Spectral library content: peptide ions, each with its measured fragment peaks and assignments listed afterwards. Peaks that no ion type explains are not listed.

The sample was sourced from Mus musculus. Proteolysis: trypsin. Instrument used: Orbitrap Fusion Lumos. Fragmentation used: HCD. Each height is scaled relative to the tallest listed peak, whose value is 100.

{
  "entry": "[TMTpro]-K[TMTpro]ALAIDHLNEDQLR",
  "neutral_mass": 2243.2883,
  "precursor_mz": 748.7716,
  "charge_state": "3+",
  "msms": {"1024.520": [100, "y8+"],"416.262": [70, "y3+"],"610.898": [66, "b6++"],"496.842": [37, "b4++"],"774.376": [31, "y6+"],"461.324": [30, "b3++"],"175.119": [29, "y1+"],"887.460": [27, "y7+"],"1139.547": [23, "y9+"],"679.428": [22, "b7++"],"404.781": [20, "b2++"],"743.103": [18, "p-NH3+++"],"531.290": [17, "y4+"],"1323.669": [16, "y11+"],"1508.794": [16, "y13+ isotope"],"369.263": [15, "b1++"],"915.528": [15, "b11++ isotope"],"553.384": [15, "b5++"],"1252.631": [13, "y10+"],"1507.792": [11, "y13+"],"915.027": [10, "b11++"],"110.071": [9, "immonium H"],"1437.758": [9, "y12+ isotope"],"305.215": [8, "intact tag"],"1220.787": [8, "b6+"],"660.332": [7, "y5+"],"1436.753": [7, "y12+"],"512.764": [6, "y8++"],"737.520": [6, "b1+"],"742.769": [6, "p-H2O+++"],"992.683": [6, "b4+"],"757.351": [6, "y6-NH3+"],"736.467": [5, "b8++ isotope"],"921.641": [5, "b3+"],"735.971": [5, "b8++"],"288.204": [5, "y2+"]}
}
Confidence: very strong